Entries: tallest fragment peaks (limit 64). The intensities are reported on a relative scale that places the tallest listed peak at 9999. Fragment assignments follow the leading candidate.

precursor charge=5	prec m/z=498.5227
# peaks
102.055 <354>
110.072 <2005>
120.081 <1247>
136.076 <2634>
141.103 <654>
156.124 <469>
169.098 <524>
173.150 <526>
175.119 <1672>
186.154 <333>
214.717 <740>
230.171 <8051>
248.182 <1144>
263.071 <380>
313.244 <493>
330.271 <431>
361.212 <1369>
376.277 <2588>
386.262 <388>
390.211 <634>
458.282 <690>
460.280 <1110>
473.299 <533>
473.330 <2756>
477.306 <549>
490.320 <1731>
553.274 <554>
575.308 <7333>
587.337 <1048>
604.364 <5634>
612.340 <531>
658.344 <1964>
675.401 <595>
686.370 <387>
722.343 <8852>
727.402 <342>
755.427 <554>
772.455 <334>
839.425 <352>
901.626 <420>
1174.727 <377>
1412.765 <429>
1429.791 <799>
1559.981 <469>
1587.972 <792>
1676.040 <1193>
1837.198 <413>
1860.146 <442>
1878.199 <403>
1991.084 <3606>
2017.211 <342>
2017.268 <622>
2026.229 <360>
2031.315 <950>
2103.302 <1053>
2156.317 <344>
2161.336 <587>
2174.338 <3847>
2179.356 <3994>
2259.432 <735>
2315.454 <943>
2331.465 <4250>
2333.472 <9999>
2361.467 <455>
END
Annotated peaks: 102.055 is imm. E, 230.171 is whole tag, 376.277 is y1+, 458.282 is b2+, 473.330 is y2+, 901.626 is y4+, 1174.727 is y7+, 1559.981 is a9+, 1587.972 is b9+, 2031.315 is y11+
Call: (tmt)-LN(deam)K(tmt)K(tmt)AASGEAK(tmt)PK(tmt) (0.65)

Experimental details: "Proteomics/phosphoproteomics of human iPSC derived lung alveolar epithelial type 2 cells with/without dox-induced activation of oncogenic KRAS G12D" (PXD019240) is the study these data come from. The sample was prepared from Homo sapiens. Conditions of this sample: strain: iPSC line with NKX2-1 GFP and SFTPC tdTomato reporters; material: iPSC-derived alveolar epithelial type 2 cells; genotype: doxycycline-inducible KRAS G12D in AAVS1; extract: whole proteome; tmt mix: doxycycline vs vehicle. The proteins were cleaved with trypsin. The mass spectrometer was Q Exactive HF-X. Fragments with a clear isotope pattern were recalculated as singly charged ions.